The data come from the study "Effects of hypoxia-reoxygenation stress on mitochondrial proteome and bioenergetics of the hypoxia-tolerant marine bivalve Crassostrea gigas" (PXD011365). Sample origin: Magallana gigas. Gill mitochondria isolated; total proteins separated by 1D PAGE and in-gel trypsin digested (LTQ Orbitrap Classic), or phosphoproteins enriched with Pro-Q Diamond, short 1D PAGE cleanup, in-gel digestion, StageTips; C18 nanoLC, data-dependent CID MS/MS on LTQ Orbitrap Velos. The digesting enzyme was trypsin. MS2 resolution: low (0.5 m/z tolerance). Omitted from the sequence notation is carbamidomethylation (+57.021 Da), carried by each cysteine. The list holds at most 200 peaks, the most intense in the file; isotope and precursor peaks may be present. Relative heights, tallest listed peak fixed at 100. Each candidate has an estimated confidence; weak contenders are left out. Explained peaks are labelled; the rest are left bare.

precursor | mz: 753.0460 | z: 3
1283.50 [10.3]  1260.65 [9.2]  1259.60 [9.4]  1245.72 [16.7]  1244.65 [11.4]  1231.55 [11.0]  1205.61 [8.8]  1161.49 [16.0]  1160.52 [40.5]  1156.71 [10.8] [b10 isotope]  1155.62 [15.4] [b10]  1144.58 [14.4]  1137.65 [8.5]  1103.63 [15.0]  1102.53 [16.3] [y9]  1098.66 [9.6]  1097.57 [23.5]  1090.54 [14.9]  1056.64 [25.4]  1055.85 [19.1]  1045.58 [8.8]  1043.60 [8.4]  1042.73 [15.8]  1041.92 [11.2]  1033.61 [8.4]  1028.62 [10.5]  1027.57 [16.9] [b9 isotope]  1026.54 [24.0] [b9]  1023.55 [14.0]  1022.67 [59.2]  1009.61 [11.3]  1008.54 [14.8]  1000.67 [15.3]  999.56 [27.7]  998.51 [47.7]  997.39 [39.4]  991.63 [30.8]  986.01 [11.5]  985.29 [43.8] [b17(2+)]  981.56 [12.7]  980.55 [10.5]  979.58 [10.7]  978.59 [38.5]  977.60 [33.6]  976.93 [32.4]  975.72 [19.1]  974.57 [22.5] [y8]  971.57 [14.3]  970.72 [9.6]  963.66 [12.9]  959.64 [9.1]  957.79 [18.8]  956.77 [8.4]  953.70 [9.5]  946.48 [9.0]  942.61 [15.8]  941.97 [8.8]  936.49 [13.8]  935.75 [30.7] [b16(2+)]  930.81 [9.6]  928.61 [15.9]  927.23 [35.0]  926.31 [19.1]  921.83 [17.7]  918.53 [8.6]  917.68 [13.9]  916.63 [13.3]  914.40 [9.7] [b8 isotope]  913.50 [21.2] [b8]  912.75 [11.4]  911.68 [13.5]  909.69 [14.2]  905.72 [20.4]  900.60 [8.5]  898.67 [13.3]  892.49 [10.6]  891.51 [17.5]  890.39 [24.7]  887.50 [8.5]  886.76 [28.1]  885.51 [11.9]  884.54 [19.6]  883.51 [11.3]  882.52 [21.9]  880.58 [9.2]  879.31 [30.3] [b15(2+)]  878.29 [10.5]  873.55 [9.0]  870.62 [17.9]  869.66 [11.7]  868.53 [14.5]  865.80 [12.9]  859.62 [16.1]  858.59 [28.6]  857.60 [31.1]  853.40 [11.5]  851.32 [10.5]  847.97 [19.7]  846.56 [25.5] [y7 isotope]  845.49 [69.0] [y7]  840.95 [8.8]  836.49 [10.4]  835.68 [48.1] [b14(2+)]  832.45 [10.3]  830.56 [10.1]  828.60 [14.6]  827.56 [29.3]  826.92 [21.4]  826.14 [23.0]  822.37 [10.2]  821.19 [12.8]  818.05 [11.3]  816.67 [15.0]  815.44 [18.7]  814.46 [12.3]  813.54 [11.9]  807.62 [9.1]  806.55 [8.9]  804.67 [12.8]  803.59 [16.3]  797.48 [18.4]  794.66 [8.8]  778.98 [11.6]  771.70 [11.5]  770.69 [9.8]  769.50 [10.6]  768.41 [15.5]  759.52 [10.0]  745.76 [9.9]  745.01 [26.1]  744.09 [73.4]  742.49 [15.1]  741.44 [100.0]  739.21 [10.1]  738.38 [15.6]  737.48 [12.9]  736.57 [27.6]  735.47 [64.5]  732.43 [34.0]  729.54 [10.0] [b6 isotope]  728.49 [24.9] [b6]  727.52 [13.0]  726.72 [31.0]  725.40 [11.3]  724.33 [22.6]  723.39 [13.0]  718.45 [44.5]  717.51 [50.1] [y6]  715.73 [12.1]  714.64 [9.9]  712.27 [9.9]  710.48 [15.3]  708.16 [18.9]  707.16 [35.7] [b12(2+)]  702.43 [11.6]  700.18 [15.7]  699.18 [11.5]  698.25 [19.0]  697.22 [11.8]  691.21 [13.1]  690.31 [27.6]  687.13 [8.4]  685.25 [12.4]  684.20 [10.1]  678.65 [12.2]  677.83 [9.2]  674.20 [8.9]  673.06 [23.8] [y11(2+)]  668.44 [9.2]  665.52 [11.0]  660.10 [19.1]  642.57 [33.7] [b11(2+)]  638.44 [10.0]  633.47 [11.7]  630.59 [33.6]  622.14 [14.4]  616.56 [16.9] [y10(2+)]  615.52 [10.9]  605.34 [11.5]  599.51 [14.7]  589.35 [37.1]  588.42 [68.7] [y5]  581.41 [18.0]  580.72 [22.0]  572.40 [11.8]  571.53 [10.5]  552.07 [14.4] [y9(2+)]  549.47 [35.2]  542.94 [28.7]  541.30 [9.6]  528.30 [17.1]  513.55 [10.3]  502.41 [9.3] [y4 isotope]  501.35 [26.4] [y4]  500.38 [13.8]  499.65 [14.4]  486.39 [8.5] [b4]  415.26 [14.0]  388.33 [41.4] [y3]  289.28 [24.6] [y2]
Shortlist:
  EKVELENALEQEQESLVNR - 99%
PTMs: none | Elemental formula: C94H157N27O37 | Calculated monoisotopic mass: 2256.1234 Da | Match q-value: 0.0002